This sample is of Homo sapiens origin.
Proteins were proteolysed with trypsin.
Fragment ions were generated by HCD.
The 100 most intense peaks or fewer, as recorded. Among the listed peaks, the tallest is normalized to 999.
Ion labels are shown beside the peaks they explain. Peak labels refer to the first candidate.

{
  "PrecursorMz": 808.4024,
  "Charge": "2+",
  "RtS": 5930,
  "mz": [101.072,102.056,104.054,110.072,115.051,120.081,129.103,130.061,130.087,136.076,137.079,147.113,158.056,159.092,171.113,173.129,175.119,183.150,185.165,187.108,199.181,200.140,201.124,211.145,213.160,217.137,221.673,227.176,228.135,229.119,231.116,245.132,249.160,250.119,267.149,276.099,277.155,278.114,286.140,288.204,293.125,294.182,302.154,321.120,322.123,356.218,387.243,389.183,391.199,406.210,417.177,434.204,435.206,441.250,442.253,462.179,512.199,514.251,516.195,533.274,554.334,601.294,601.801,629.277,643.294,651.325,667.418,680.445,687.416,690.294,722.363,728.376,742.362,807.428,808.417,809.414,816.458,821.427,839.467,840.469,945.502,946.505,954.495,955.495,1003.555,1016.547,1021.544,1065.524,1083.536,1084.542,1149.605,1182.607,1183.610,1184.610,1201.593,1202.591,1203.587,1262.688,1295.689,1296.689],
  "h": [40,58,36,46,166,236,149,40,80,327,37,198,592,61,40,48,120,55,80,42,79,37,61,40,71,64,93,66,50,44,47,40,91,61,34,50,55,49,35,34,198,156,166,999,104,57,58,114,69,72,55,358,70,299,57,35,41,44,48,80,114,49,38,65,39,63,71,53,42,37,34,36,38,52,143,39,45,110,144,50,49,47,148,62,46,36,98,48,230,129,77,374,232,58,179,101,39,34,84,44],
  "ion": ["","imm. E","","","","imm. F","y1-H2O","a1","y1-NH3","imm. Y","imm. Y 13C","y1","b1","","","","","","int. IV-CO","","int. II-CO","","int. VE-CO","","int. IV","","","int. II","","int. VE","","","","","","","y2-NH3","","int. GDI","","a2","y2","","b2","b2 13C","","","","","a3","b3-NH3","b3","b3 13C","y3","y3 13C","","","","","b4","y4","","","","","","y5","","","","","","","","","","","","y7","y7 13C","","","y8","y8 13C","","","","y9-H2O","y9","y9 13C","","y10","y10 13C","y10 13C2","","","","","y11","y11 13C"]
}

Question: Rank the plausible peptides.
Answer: [Carbamyl]-NYIVEDGDIIFFK
Reliability: near certain, 99%

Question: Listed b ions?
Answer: b1, b2, b3 and b4.

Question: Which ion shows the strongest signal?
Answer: mz=321.120; ion=b2; description=the first 2 residues (NY), charge 1+

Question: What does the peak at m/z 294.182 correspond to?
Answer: At m/z 294.182 the ion is y2, which denotes the last 2 residues (FK), charge 1+.